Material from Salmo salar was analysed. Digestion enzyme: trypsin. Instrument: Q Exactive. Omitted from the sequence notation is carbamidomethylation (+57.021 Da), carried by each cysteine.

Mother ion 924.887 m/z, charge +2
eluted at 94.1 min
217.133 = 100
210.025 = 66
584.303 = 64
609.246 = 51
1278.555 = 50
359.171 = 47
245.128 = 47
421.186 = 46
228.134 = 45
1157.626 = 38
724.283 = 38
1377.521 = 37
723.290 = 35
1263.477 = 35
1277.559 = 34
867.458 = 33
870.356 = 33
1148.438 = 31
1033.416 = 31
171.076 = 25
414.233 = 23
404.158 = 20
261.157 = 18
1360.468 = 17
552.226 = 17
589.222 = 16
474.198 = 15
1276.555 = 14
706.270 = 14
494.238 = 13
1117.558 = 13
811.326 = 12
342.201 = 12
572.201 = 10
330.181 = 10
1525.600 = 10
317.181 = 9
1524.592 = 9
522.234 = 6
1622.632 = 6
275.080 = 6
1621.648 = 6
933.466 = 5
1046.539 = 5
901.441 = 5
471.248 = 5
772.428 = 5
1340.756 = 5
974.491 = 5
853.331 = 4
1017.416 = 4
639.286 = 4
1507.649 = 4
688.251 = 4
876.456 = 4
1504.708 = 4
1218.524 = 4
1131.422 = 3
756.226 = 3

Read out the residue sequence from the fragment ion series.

Precursor neutral mass is 1847.759 Da (m/z 924.887, charge state 2+).

y ions: C-terminus first, starting mass water plus a proton (19.018):
y2 261.157: +242.139 = maybe E + L/I, or K + N; order not shown
y3 421.186: +160.029 = C(+57.02)
y4 552.226: +131.040 = M
y5 609.246: +57.020 = G
y6 723.290: +114.044 = N
y7 870.356: +147.066 = F
y8 1033.416: +163.060 = Y
y9 1148.438: +115.022 = D
y10 1263.477: +115.039 = perhaps D
y11 1377.521: +114.044 = N
y12 1524.592: +147.071 = F
y13 1621.648: +97.056 = P
From the last y ion to the whole peptide (MH+): 227.12 = maybe A + R, or L/I + N, or Q + V; order not shown

What the steps support is {227.12}PFN{115.039}DYFNGMC{242.139}; they leave the rest open.

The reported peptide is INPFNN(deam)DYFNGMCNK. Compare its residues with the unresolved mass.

227.12: IN, 227.127 by calculation
115.039: N(deam), 115.027 by calculation
242.139: NK, 242.138 by calculation
Whole peptide: calculated 1847.761 Da, measured 1847.759.

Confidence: high, 98%
What each peak is:
b2: 228.134
y2: 261.157
int NPF: 359.171
y3-NH3: 404.158
y3: 421.186
int PFNN(deam): 474.198
y4: 552.226
int PFNN(deam)D: 589.222
y5: 609.246
y6-NH3: 706.270
y6: 723.290
y13++: 811.326
y7-NH3: 853.331
y7: 870.356
y8: 1033.416
y9-NH3: 1131.422
y9: 1148.438
y10: 1263.477
y11-NH3: 1360.468
y11: 1377.521
y12: 1524.592
y12 iso1: 1525.600
y13: 1621.648